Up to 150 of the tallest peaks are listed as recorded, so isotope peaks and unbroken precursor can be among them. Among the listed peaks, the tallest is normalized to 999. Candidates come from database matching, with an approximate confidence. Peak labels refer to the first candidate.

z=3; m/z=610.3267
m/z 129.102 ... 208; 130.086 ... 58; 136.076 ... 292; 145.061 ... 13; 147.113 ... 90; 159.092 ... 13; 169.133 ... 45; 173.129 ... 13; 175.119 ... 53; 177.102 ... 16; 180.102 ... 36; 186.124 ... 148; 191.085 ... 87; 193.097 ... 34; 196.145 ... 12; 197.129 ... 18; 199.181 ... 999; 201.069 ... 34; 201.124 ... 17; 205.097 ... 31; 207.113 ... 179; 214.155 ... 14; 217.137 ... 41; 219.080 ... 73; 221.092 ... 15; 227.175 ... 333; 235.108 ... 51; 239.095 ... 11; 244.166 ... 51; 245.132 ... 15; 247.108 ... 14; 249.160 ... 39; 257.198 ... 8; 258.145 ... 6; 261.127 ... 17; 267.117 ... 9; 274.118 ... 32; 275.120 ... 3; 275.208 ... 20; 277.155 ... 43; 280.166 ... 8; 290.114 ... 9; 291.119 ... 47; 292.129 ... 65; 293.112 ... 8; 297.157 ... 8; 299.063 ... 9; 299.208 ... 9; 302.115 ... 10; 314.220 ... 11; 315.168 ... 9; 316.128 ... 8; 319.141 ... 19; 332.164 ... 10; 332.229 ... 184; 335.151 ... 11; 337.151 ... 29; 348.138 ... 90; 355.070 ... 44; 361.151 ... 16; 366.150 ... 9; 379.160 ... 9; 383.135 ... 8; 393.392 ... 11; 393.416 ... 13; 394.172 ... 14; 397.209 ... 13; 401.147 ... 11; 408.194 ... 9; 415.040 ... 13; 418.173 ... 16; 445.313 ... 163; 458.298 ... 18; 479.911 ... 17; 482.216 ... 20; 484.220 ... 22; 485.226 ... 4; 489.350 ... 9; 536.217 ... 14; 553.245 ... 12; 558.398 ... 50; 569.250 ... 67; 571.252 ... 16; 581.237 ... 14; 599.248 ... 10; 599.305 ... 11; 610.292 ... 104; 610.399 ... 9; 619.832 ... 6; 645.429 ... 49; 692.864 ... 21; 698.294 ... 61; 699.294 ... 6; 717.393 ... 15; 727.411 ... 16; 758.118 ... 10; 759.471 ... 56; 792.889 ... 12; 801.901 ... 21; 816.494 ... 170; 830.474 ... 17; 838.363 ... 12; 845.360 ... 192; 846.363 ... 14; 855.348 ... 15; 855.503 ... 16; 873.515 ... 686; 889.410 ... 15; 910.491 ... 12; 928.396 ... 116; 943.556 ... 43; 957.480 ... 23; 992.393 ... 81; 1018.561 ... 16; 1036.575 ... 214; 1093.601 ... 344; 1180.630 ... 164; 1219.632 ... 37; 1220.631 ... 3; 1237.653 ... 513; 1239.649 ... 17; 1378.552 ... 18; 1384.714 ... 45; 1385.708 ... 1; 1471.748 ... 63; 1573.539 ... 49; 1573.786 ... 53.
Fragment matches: 147.11 y1 +K, 275.21 y2 +K, 332.23 y3 +G, 445.31 y4 +L, 558.40 y5 +L, 645.43 y6 +S, 759.47 y7 +N, 816.49 y8 +G, 873.52 y9 +G, 1036.58 y10 +Y, 1093.60 y11 +G, 1180.63 y12 +S, 1237.65 y13 +G, 1384.71 y14 +F, 692.86 y14^2+, 1471.75 y15 +S, 801.90 y16^2+ +M, 227.18 b2 +LI, 129.10 y1-H2O, 130.09 y1-NH3, 257.20 y2-H2O, 314.22 y3-H2O, 855.50 y9-H2O, 1018.56 y10-H2O, 1219.63 y13-H2O, 792.89 y16-H2O^2+, 199.18 a2, 145.06 int GS, 173.13 int SL-CO, 177.10 int FG-CO, 186.12 int GK, 191.09 int MS-CO, 193.10 int GY-CO, 201.07 int MS-H2O, 201.12 int SL, 205.10 int FG, 207.11 int SF-CO, 217.14 int IM-CO, 219.08 int MS, 221.09 int GY, 235.11 int SF, 245.13 int IM, 274.12 int SFG-H2O, 292.13 int SFG, 297.16 int NSL-H2O, 299.21 int LGK, 315.17 int NSL, 332.16 int IMS, 348.14 int MSF-H2O, 366.15 int MSF, 379.16 int SFGS, 136.08 immonium Y, 275.12 int SFG-H2O isotope, 1220.63 y13-H2O isotope, 1385.71 y14 isotope
Sequence: LIMSFGSGYGGNSLLGKK, 99%
Modifications: none
Calculated mass: 1827.9553 Da
Observed mass: 1827.958 Da
Order taken from the database: none

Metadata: Organism(s): Schistosoma mansoni. Conditions of this sample: material: esophageal fragment; time: adult, 45 days after mouse infection. Digest: trypsin.